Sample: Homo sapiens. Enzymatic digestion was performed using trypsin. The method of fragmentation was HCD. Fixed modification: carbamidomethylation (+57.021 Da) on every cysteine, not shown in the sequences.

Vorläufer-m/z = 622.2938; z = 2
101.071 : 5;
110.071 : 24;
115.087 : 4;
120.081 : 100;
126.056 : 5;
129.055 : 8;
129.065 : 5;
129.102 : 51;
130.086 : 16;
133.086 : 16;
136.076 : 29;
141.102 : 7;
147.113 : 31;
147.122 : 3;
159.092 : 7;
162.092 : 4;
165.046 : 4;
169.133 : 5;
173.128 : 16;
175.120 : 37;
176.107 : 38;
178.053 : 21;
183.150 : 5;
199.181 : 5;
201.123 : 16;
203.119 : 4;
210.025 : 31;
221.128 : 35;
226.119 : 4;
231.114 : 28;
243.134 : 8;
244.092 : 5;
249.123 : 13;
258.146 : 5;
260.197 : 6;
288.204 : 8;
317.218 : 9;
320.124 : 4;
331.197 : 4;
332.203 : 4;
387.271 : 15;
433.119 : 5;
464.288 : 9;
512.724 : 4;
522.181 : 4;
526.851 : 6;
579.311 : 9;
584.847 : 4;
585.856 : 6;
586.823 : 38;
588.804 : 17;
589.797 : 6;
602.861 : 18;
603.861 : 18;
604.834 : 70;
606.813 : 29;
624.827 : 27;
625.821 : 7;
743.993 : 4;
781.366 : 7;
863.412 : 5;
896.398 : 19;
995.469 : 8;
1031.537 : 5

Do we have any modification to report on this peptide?
Yes. Reportable: deamidation on N4.

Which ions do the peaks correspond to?
  147.113 y1
  260.197 y2
  317.218 y3
  464.288 y4
  579.311 y5
  781.366 y7
  896.398 y8
  995.469 y9
  249.123 b2
  129.102 y1-H2O
  130.086 y1-NH3
  231.114 b2-H2O
  221.128 a2
  320.124 internal DFG
  433.119 internal N[+0.9840]SDD
  120.081 F immonium

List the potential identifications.
FTVN[+0.9840]SDDFGIK, probability 99%

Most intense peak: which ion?
Assignment for m/z 120.081: F immonium, i.e. the immonium ion of phenylalanine.

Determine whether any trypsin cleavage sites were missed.
No site was missed.

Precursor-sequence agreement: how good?
From the calculated m/z, 622.2957, an error of -3.0 ppm follows.